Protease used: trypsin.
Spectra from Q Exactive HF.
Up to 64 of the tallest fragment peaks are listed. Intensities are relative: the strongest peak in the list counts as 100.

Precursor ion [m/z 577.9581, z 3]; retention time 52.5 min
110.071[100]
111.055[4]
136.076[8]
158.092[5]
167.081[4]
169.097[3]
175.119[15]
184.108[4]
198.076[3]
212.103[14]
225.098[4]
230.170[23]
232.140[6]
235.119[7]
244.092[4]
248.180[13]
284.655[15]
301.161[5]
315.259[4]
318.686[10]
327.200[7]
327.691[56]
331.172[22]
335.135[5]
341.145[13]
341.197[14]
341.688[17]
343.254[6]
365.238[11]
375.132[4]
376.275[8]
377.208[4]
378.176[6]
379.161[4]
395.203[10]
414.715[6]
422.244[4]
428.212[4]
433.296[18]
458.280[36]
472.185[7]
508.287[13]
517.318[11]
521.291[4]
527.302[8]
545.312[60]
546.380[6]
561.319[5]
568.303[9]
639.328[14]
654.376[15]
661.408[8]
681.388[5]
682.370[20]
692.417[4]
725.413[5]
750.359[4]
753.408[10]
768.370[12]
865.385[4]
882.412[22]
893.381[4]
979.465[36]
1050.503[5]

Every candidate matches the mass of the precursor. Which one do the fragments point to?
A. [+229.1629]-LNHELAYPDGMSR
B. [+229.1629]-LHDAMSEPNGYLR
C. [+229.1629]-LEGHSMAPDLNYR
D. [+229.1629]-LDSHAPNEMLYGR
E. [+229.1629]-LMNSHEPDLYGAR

Option D, [+229.1629]-LDSHAPNEMLYGR.

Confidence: 0.99
Peak assignments: 110.071 immonium H | 136.076 immonium Y | 158.092 y1-NH3 | 169.097 int(AP) | 175.119 y1 | 184.108 int(PN-CO) | 212.103 int(PN) | 225.098 int(SH) | 230.170 cleaved tag | 232.140 y2 | 244.092 int(NE) | 315.259 a1 | 341.145 int(PNE) | 341.688 b4++ | 343.254 b1 | 375.132 int(NEM) | 377.208 b5++ | 378.176 y3-NH3 | 395.203 y3 | 458.280 b2 | 472.185 int(PNEM) | 508.287 y4 | 517.318 a3 | 527.302 b3-H2O | 545.312 b3 | 639.328 y5 | 654.376 a4 | 682.370 b4 | 725.413 a5 | 750.359 y6-H2O | 753.408 b5 | 768.370 y6 | 865.385 y7-NH3 | 882.412 y7 | 979.465 y8 | 1050.503 y9
Apparently also in the isolation window: [+229.1629]-HSNLM[+15.9949]LEDLGK[+229.1629] [z=3] - 376.275 y1 | 433.296 y2 | 546.380 y3 | 568.303 b3 | 661.408 y4 | 681.388 b4